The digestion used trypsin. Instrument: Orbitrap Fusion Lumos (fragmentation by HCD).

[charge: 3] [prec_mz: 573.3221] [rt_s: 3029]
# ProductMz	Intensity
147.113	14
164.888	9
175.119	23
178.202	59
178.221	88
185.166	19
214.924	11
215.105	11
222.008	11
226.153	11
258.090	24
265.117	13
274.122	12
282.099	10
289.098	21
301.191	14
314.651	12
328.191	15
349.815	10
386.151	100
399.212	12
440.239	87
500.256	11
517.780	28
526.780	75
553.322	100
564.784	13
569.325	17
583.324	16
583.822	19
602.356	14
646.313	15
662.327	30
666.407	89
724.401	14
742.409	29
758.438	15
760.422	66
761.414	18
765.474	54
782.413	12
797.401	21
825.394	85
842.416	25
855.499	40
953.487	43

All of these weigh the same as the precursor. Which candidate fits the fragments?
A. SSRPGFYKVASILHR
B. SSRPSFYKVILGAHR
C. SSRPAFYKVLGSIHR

Answer: B (SSRPSFYKVILGAHR).

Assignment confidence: 99%
Matched peaks: 175.119 [y1], 440.239 [y4], 517.780 [b9-H2O²⁺], 526.780 [b9²⁺], 553.322 [y5], 583.324 [b10²⁺], 583.822 [b10²⁺ M+1], 602.356 [y10²⁺], 662.327 [b6], 666.407 [y6], 765.474 [y7], 797.401 [a7], 825.394 [b7], 953.487 [b8]